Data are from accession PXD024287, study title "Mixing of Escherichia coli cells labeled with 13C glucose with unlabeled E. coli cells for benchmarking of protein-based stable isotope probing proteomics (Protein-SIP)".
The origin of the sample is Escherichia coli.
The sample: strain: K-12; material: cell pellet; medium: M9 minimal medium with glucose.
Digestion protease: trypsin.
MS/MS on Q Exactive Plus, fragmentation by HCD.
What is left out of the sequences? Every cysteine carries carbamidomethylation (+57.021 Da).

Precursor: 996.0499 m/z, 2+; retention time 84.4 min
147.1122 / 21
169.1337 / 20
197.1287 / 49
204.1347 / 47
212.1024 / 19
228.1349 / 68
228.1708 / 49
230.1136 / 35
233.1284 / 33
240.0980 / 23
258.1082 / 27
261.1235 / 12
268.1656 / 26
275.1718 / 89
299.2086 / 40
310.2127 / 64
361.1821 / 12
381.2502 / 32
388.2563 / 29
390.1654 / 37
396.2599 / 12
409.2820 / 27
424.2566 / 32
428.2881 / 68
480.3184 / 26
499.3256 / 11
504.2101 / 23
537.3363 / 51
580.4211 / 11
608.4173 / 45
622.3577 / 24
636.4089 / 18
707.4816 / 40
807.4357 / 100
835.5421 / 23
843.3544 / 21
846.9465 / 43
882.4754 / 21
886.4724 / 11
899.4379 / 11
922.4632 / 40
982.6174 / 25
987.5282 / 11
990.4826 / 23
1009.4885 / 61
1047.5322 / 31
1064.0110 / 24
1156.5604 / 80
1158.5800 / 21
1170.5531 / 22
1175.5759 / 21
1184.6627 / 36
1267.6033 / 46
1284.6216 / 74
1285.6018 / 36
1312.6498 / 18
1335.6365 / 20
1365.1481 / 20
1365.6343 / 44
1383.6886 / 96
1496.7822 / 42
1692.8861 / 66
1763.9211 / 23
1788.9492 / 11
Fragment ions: 147.1122 is y1 +K, 204.1347 is y2 +G, 275.1718 is y3 +A, 388.2563 is y4 +I, 622.3577 is y6 +SF, 807.4357 is y9 +GGA, 922.4632 is y10 +N(deam), 1009.4885 is y11 +S, 1156.5604 is y12 +F, 1284.6216 is y13 +Q, 1383.6886 is y14 +V, 1496.7822 is y15 +I, 1692.8861 is y17 +PV, 846.9465 is y17(2+), 1763.9211 is y18 +A, 882.4754 is y18(2+), 228.1708 is b2 +VK, 299.2086 is b3 +A, 396.2599 is b4 +P, 608.4173 is b6 +VI, 707.4816 is b7 +V, 835.5421 is b8 +Q, 982.6174 is b9 +F, 1184.6627 is b11 +SN(deam), 1267.6033 is y13-NH3, 580.4211 is a6, 987.5282 is precursor-NH3(2+), 169.1337 is int(PV-CO), 197.1287 is int(PV), 228.1349 is int(VQ), 268.1656 is int(APV), 310.2127 is int(PVI), 381.2502 is int(APVI), 409.2820 is int(PVIV), 537.3363 is int(PVIVQ)
Interpretation: VKAPVIVQFSN(deam)GGASFIAGK (99%)
Modifications: deamidation on N11 | Theoretical neutral mass: 1990.0888 Da | Bonds covered: 15 of 19 | Protein's organism: Escherichia coli | Order taken from the database: V1-K2, G12-A14, S15-F16